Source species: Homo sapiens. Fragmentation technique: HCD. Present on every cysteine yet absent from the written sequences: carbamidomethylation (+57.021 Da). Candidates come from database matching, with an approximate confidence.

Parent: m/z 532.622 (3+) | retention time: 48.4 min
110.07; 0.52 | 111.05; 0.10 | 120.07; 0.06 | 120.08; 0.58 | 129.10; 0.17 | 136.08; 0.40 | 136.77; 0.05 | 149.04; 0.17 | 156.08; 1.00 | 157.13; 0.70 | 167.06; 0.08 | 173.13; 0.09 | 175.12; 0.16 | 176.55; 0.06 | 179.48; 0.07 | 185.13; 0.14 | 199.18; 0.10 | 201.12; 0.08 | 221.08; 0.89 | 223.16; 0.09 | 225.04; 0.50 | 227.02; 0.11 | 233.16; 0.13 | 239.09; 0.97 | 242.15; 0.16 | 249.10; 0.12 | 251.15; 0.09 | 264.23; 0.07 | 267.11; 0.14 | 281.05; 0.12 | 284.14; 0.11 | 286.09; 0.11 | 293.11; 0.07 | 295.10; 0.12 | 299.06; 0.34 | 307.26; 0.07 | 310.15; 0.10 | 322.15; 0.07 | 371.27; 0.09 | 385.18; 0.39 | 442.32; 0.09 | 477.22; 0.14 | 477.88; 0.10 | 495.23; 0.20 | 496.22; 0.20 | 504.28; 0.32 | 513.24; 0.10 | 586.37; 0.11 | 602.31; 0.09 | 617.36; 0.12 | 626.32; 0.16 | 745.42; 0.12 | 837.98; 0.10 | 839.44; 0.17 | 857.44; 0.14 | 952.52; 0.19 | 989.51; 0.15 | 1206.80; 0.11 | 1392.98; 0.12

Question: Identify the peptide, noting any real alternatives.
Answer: ALTAHLYSLLQTQH, 0.99

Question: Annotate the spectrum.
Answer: 156.08: y1+ | 284.14: y2+ | 385.18: y3+ | 513.24: y4+ | 626.32: y5+ | 989.51: y8+ | 185.13: b2+ | 857.44: b8+ | 267.11: y2-NH3+ | 495.23: y4-H2O+ | 496.22: y4-NH3+ | 839.44: b8-H2O+ | 952.52: b9-H2O+ | 157.13: a2+ | 310.15: int TAH | 110.07: immonium H | 136.08: immonium Y

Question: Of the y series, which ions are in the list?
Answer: y1, y2, y3, y4, y5 and y8.

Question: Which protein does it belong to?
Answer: Arfaptin-2 (ARFIP2, P53365), residues 149 to 162.

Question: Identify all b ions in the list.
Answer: b2 and b8.